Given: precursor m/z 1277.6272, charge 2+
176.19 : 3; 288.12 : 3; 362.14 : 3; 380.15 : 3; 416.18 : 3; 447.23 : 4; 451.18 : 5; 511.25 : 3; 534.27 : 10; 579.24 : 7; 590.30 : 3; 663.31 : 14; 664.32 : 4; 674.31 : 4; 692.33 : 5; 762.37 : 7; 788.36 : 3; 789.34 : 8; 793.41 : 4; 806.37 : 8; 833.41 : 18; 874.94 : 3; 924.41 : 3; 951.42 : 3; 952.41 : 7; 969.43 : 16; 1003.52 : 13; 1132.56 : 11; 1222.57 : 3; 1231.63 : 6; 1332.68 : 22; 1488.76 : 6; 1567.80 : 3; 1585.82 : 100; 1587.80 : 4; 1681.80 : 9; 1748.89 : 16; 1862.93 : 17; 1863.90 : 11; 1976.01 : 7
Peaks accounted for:
447.23 → y4+
534.27 → y5+ +S
663.31 → y6+ +E
762.37 → y7+ +V
833.41 → y8+ +A
1003.52 → y10+ +GI
1132.56 → y11+ +E
1231.63 → y12+ +V
1332.68 → y13+ +T
1488.76 → y15+ +GV
1585.82 → y16+ +P
793.41 → y16++
1748.89 → y17+ +Y
874.94 → y17++
1862.93 → y18+ +N
1976.01 → y19+ +L
380.15 → b3+ +YSE
451.18 → b4+ +A
579.24 → b5+ +Q
692.33 → b6+ +L
806.37 → b7+ +N
969.43 → b8+ +Y
1222.57 → b11+ +PGV
1567.80 → y16-H2O+
362.14 → b3-H2O+
674.31 → b6-H2O+
788.36 → b7-H2O+
789.34 → b7-NH3+
951.42 → b8-H2O+
952.41 → b8-NH3+
288.12 → internal-SEA
416.18 → internal-SEAQ
Candidate peptides:
1. YSEAQLNYPGVTVEGIAVESGQSR, 0.99
Calculated monoisotopic mass: 2553.2347 Da
Error: +2.0 ppm
Bond coverage: 16 of 23
Protein: Tyrosinase copper-binding domain-containing protein (PSYICH_LOCUS2862, A0A9P0CNQ5)
Protein positions: 422-445
Species: Psylliodes chrysocephalus
Measured neutral mass: 2553.240 Da

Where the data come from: The analysed material came from Psylliodes chrysocephalus. Sample details: material: whole body, adult females (pool of 4). Protein cleavage by trypsin. Measured on Q Exactive (HCD).